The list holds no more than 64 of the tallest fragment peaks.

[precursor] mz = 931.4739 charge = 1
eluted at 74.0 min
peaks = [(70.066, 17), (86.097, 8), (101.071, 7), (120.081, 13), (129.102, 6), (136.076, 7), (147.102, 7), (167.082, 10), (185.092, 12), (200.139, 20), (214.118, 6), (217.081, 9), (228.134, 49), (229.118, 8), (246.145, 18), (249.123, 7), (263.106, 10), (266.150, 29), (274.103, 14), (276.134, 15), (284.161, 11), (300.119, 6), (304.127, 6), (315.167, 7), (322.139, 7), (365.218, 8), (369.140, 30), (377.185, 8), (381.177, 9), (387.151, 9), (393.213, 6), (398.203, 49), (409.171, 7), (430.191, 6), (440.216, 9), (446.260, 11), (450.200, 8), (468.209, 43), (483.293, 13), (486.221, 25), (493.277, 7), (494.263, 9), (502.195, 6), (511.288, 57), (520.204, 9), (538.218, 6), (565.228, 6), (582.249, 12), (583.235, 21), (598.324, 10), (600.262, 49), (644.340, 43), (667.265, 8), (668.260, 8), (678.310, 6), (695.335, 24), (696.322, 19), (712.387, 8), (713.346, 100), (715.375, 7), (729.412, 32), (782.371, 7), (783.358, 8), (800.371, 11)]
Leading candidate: SDPSVNISL
Reliability: very strong, 99%
Mods: none | Molecular formula: C39H66N10O16 | Calculated mass: 930.4658 Da | Mass error: +0.9 ppm | Matched intensity: 68% | Cleavages seen: 7 of 8 | From protein: Clathrin interactor 1 (CLINT1, Q14677) | Residues: 478-486 | Organism: Homo sapiens | Residues whose order the peaks leave open: S1-D2
Matched peaks:
70.066,Imm-P
86.097,Imm-L/I
167.082,internal PS-H2O
185.092,internal PS
200.139,internal NI-CO
214.118,internal VN
228.134,internal NI
266.150,internal PSV-H2O
284.161,internal PSV
300.119,b3
315.167,internal NIS
369.140,b4-H2O
387.151,b4
398.203,internal PSVN
446.260,y4
468.209,b5-H2O
486.221,b5
511.288,internal PSVNI
582.249,b6-H2O
583.235,b6-NH3
600.262,b6
695.335,b7-H2O
696.322,b7-NH3
712.387,y7-NH3
713.346,b7
729.412,y7
782.371,b8-H2O
783.358,b8-NH3
800.371,b8

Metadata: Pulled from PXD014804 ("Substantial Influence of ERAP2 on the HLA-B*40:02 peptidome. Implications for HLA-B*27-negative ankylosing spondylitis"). Sample: Homo sapiens. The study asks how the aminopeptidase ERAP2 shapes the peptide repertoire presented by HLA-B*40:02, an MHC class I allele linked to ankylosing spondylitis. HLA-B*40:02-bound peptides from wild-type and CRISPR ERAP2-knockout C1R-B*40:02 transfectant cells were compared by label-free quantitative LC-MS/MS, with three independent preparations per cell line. Measurement was carried out with no protease digestion. The spectra come from Q Exactive, and fragmentation was by HCD.